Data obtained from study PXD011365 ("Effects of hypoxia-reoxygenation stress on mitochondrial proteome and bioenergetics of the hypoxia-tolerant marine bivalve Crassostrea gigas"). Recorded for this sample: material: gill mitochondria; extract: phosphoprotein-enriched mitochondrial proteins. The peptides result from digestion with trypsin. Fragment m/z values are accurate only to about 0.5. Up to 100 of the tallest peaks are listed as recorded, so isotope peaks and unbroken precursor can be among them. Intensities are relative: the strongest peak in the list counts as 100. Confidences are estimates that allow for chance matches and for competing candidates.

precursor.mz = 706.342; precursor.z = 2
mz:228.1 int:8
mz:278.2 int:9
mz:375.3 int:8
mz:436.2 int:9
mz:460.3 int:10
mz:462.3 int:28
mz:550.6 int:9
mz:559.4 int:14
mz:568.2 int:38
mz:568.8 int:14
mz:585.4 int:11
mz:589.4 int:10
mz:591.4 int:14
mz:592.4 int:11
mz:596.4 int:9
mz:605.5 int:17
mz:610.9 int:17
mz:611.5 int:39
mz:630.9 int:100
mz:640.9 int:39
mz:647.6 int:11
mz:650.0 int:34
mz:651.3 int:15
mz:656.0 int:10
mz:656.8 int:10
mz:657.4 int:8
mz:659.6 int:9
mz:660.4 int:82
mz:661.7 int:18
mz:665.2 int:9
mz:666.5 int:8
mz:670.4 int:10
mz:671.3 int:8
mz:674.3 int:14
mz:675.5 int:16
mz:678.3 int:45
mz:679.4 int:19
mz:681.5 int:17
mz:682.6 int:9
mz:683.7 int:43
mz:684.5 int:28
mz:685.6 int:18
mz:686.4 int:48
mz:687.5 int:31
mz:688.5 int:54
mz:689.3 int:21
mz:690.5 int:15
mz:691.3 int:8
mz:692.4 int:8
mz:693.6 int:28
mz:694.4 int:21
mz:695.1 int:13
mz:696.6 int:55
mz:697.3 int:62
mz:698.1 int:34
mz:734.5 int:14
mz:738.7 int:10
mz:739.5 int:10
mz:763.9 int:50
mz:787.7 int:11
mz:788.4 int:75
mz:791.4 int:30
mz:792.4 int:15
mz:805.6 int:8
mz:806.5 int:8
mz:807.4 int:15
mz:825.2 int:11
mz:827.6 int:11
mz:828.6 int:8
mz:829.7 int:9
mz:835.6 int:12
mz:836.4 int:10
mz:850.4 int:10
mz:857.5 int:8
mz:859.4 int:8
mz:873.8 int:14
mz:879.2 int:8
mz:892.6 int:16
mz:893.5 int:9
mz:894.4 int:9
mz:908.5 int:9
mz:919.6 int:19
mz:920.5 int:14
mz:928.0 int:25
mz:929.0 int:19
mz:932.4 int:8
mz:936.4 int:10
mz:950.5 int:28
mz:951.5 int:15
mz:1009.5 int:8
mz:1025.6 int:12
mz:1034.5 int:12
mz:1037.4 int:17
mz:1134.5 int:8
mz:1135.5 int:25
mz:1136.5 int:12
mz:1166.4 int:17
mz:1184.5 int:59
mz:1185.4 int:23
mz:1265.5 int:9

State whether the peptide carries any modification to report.
Nope.

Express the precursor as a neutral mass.
Using (m/z − 1.00728) × 2, the mass is 1410.669 Da.

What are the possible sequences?
1. VQFTEEEISAMK: confident

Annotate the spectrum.
precursor-18^2 at 697.3, y10 at 1184.5, y6 at 678.3, y10 isotope at 1185.4, y6 isotope at 679.4, y9 at 1037.4, b5 at 605.5, y7 at 807.4, b6 at 734.5, y8 at 936.4, y11^2 at 656.8, b11 at 1265.5, y4 at 436.2, y2 at 278.2, b2 at 228.1, b3 at 375.3, b10 at 1134.5

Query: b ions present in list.
b2, b3, b5, b6, b10 and b11.

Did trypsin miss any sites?
Count: 0.

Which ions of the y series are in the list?
y2, y4, y6, y7, y8, y9, y10 and y11.

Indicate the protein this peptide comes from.
Ras GTPase-activating-like protein IQGAP1 (A0A8W8HRH0), residues 171 to 182; it is shared, with other genes numbering 2.